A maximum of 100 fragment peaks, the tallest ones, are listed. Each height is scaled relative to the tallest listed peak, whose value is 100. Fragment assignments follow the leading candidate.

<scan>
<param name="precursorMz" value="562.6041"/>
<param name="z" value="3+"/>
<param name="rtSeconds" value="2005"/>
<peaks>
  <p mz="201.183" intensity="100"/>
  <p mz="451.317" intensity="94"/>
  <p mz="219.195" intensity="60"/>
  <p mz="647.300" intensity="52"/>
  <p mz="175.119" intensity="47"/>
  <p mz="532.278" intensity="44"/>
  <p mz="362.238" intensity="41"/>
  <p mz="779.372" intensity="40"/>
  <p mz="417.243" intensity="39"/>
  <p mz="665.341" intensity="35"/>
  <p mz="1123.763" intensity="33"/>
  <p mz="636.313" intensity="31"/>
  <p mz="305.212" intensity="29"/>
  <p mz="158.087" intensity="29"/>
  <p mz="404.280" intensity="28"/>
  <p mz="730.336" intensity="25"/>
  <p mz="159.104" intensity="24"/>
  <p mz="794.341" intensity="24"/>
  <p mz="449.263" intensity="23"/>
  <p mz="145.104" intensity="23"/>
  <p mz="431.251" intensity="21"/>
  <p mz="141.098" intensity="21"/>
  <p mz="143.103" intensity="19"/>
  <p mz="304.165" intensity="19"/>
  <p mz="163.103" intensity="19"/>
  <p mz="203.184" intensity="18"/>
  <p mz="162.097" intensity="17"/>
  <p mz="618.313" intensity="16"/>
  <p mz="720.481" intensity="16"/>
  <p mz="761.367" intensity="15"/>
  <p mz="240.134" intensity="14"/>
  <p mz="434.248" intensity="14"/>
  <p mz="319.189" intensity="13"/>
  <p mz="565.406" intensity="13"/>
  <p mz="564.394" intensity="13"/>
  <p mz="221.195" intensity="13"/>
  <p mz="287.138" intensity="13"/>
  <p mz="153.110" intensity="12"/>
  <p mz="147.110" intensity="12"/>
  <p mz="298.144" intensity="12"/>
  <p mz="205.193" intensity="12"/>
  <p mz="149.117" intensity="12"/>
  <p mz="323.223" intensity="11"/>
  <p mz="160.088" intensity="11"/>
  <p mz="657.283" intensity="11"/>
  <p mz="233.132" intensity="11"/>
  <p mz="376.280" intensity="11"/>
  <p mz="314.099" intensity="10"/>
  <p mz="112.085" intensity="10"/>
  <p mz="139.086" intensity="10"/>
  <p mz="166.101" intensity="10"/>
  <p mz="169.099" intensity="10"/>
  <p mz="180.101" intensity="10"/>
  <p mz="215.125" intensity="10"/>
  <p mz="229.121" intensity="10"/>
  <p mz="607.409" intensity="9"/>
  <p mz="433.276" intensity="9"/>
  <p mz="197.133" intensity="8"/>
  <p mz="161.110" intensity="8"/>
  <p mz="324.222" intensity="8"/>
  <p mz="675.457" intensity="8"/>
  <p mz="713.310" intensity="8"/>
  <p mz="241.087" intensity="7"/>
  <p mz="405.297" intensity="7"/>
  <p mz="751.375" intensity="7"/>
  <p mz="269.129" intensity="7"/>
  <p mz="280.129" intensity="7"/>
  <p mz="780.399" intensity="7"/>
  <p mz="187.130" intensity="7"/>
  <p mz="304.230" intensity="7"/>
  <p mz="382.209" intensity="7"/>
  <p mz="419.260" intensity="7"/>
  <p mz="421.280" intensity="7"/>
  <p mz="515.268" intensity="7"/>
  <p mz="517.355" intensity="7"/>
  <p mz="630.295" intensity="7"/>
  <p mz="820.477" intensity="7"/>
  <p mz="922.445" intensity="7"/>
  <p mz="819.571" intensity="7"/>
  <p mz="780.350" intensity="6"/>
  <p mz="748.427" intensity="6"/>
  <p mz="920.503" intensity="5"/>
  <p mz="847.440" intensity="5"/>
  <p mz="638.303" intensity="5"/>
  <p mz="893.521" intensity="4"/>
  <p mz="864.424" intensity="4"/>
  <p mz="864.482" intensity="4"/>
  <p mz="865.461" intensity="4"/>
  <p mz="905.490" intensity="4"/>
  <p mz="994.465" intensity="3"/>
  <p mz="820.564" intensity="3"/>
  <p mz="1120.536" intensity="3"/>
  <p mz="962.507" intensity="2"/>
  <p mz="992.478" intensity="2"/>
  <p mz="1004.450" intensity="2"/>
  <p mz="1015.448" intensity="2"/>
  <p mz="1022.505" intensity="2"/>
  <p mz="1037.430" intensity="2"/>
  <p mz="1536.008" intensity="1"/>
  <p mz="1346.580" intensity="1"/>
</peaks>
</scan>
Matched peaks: y1 175.119 | y2-NH3 287.138 | y2 304.165 | cleaved tag 305.212 | b1 362.238 | y3 417.243 | b2-H2O 431.251 | b2 449.263 | y4 532.278 | y5 647.300 | b4 665.341 | y6-CH4SO 730.336 | b5-H2O 761.367 | b5 779.372 | y6 794.341 | y8-NH3 1004.450
Leading candidate: (itraq8)-GSTDNLM(ox)DDIER [near certain, 99%]
Formula: C60[13C]7H112N19[15N]O28S; Error: +1.4 ppm; Intensity explained: 31%; Backbone bonds with an ion: 10 of 11; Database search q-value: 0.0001; Protein's organism: Homo sapiens; Residues the ladder does not order: T3-D4

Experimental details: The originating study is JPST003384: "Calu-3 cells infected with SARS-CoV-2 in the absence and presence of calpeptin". The sample originates from Homo sapiens. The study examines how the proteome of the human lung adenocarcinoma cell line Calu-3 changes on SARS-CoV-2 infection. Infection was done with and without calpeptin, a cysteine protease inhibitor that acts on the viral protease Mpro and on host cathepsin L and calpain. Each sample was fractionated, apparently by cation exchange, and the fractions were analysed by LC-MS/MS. Sample conditions: strain: Calu-3; material: cells. Enzyme: trypsin. MS/MS acquired on TripleTOF 5600.